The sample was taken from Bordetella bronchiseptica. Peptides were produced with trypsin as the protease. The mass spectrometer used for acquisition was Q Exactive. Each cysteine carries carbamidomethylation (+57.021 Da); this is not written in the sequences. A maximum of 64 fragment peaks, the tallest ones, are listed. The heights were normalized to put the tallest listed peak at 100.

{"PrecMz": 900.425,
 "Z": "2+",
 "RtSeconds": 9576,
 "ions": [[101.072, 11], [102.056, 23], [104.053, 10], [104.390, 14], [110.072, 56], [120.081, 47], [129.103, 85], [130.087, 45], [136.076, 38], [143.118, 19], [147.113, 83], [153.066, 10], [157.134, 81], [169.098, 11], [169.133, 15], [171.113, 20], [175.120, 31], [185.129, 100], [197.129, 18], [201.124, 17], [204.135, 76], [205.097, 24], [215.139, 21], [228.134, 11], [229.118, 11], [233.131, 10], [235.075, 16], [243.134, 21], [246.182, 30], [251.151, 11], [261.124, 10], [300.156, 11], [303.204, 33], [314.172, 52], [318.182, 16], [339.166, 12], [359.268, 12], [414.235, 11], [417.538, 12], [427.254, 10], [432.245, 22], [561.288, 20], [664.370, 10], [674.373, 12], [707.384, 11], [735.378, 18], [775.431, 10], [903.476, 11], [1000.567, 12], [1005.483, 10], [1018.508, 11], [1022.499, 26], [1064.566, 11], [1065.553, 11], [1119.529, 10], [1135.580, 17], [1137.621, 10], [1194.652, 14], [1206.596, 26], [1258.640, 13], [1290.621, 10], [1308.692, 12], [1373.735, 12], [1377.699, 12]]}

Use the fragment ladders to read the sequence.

Converting the precursor at m/z 900.425 (2+) to neutral mass gives 1798.835 Da.

Starting from water plus a proton (19.018), the y series reads from the C-terminus:
y1 147.113: +128.095 = K
y2 204.135: +57.022 = G
y3 303.204: +99.069 = V
y4 432.245: +129.041 = E
y5 561.288: +129.043 = E
y6 674.373: +113.085 = L/I
y7 775.431: +101.058 = T
y8 903.476: +128.045 = Q
y9 1018.508: +115.032 = D
y11 1206.596: +188.088 = a gap consistent with S + T
From the final y ion to the whole peptide (MH+): 593.25 = a gap, not read here

The b ladder begins at 1.007 (a proton) and is read from the N-terminus:
b2 205.097: +204.090 = a gap consistent with F + G
b3 318.182: +113.085 = L/I

b 318.182 plus y 1206.596 differs from the neutral mass plus two protons by 276.07 = a gap consistent with E + M(+15.99)

What the steps support is [204.090]L[276.07][188.088]DQTLEEVGK; they leave the rest open. Any L could be I.

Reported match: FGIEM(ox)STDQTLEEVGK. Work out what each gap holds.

204.090 = FG (calculated 204.090)
276.07 = EM(ox) (calculated 276.078)
188.088 = ST (calculated 188.080)
The peptide's calculated mass is 1798.829 Da.

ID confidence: secure
Annotation:
mz,ion
101.072,imm(Q)
102.056,imm(E)
104.053,imm(M)
120.081,imm(F)
129.103,y1-H2O
130.087,y1-NH3
147.113,y1
204.135,y2
205.097,b2
300.156,internal GIE
303.204,y3
318.182,b3
414.235,y4-H2O
432.245,y4
561.288,y5
674.373,y6
775.431,y7
903.476,y8
1018.508,y9
1206.596,y11
Another precursor seems to contribute: AIELNGHTADIASM(ox)LVK (2+), giving b2 185.129, y2 246.182, b3 314.172, y3 359.268, b4 427.254, y6 664.370, b7 735.378, b10 1022.499, y10 1064.566, b11 1135.580